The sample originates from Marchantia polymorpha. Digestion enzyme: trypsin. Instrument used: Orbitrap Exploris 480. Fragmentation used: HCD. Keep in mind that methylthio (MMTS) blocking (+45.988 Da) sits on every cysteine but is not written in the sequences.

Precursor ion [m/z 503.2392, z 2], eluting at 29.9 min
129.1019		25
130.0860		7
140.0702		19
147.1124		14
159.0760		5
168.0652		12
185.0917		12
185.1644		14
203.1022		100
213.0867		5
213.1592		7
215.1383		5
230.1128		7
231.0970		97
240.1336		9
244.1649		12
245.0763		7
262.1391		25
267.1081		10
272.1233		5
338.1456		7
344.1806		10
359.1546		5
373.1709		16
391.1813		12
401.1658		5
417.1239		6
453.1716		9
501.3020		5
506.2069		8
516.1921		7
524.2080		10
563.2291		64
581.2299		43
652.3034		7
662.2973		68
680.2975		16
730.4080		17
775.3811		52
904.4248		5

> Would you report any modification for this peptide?
None to report.

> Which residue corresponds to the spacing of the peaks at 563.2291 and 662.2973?
Subtraction gives 99.0682, which matches the residue mass of valine (V) (99.0684).

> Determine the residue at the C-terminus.
Lysine, i.e. K.

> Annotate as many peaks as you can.
  129.1019 y1-H2O
  130.0860 y1-NH3
  147.1124 y1
  185.1644 IV-CO internal
  203.1022 a2
  213.0867 b2-H2O
  213.1592 IV internal
  231.0970 b2
  245.0763 DE internal
  262.1391 y2
  272.1233 VGD internal
  344.1806 b3
  373.1709 y3-H2O
  391.1813 y3
  401.1658 VGDE internal
  417.1239 GDED internal
  506.2069 y4
  563.2291 y5
  662.2973 y6
  775.3811 y7
  904.4248 y8

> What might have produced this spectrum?
TEIVGDEDK (99%)

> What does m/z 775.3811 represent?
The m/z 775.3811 peak is y7, meaning the last 7 residues (IVGDEDK), charge 1+.

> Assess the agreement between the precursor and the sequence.
Theoretical m/z = 503.2404, thus error = -2.4 ppm.

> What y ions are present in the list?
y1, y2, y3, y4, y5, y6, y7 and y8.